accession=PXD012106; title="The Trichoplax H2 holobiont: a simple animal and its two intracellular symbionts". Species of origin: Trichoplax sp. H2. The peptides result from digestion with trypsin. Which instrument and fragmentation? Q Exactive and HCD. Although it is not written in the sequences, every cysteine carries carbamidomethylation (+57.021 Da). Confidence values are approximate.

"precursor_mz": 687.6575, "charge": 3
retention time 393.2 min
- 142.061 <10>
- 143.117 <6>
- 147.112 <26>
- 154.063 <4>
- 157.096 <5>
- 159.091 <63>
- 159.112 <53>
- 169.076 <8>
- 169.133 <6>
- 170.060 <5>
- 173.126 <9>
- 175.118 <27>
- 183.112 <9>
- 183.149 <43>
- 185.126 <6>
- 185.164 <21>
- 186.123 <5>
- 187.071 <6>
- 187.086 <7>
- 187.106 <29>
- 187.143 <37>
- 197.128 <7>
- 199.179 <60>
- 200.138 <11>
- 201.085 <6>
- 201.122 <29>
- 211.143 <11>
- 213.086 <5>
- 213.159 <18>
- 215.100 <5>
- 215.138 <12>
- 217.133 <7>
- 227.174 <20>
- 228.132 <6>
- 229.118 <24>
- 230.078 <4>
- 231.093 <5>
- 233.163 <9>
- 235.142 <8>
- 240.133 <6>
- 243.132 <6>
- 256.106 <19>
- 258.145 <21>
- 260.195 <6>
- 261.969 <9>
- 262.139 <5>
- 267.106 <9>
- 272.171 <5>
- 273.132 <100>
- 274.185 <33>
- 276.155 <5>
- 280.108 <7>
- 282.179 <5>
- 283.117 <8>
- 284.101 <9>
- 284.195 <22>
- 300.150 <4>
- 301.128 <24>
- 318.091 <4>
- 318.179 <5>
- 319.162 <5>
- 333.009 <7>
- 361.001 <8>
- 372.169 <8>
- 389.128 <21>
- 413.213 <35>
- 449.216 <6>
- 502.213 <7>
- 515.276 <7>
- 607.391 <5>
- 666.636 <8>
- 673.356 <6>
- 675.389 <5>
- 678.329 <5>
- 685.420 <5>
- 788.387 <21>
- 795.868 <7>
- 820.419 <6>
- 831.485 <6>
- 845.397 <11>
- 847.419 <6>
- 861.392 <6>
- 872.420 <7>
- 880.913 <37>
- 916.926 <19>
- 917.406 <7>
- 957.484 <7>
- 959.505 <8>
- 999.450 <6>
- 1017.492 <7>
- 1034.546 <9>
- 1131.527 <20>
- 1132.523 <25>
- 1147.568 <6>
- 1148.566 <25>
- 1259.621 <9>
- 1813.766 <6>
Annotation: 147.112 y1, 159.091 W immonium, 258.145 y2-H2O, 273.132 a2, 276.155 y2, 283.117 b2-H2O, 284.101 b2-NH3, 301.128 b2, 318.091 int DSD, 372.169 b3, 389.128 int ADSD, 413.213 y3, 673.356 y5, 788.387 y6, 845.397 y14^2, 880.913 y15^2, 1131.527 y9, 1132.523 y9 M+1, 1259.621 y10
ID: NWADSDIKDDIDFIHEK (99%)
Chemical formula: C91H133N23O32 | Precursor error: +1.0 ppm | Intensity explained: 34% | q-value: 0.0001 | Source protein: V-type proton ATPase subunit H (TRIADDRAFT_36227, B3S152) | Position in protein: 289-305 | Measured neutral mass: 2059.951 Da | Residues the ladder does not order: N1-W2, D4-I7, D9-I11, F13-I14